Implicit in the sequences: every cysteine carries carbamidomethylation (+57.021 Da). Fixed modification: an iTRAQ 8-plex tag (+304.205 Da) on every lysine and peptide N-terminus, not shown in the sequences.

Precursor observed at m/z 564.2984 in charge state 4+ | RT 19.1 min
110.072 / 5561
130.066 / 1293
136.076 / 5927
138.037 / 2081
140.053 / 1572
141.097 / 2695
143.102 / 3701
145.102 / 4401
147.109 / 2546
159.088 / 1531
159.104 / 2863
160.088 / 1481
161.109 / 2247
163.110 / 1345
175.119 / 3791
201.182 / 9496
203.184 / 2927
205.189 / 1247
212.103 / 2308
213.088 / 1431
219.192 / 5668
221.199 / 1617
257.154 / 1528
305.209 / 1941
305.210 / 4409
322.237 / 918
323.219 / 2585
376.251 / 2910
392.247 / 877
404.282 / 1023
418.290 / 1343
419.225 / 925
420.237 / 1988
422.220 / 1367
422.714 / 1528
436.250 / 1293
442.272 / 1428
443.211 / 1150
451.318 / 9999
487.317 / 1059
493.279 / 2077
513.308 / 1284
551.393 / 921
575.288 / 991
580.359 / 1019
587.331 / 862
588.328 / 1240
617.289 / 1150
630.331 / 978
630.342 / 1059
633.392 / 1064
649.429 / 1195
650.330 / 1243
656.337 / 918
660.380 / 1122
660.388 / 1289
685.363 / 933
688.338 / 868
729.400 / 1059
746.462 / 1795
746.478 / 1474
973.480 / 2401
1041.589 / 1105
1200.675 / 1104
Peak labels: 110.072 is H immonium; 136.076 is Y immonium; 305.210 is intact tag; 422.714 is b5++; 436.250 is b1; 451.318 is y1; 493.279 is b2; 630.331 is b3; 729.400 is b4; 973.480 is b6
Likeliest peptide: MGHVDEIINDPDYK 99%
Mods: only the fixed ones
Elemental formula: C85[13C]14H156N24[15N]2O31S
Precursor error: +3.7 ppm
Bonds covered: 7 of 13
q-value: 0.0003
Order not shown by the fragments: I7-Y13

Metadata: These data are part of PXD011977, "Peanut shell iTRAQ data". The biological source of the sample is Arachis hypogaea. Experimental condition: run type: fraction series; material: shell; extract: high-pH reversed-phase peptide fraction; itraq channels: mixed treatment conditions. Proteins were subjected to digestion with trypsin. Spectra were acquired on TripleTOF 5600.